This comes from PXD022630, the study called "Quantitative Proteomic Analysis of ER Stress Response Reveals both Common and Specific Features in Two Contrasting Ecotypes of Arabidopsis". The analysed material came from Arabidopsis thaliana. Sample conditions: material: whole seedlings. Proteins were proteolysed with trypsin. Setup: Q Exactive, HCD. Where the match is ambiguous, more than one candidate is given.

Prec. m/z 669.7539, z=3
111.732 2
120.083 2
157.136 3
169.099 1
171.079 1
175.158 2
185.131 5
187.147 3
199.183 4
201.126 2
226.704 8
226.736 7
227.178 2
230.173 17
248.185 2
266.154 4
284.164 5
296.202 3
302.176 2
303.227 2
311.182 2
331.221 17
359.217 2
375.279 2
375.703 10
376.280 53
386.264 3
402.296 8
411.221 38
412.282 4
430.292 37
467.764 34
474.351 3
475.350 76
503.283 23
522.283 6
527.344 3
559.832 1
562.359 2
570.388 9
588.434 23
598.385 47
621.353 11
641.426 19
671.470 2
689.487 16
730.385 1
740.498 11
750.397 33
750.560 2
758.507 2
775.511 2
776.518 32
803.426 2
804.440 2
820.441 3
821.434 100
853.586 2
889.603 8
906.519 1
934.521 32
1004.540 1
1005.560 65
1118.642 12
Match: (+229.16)-EYVEALALLSTLVK(+229.16) (high)
Chemical formula: C88[13C]8H161N17[15N]2O26
Monoisotopic mass: 2006.2069 Da
Error: +16.4 ppm
Cleavages seen: 13 of 13
Stretches of unproven order: none
Fragment ions:
376.28,y(1)
475.35,y(2)
588.43,y(3)
689.49,y(4)
776.52,y(5)
889.60,y(6)
359.22,b(1)
522.28,b(2)
621.35,b(3)
750.40,b(4)
821.43,b(5)
934.52,b(6)
1005.56,b(7)
1118.64,b(8)
671.47,y(4)-H2O
758.51,y(5)-H2O
803.43,b(5)-H2O
331.22,a(1)
906.52,a(6)
157.14,int AL-CO
185.13,int AL
199.18,int LL-CO
201.13,int LS
227.18,int LL
284.16,int LST-H2O
302.18,int LST
230.17,cleaved tag
804.44,b(5)-H2O 13C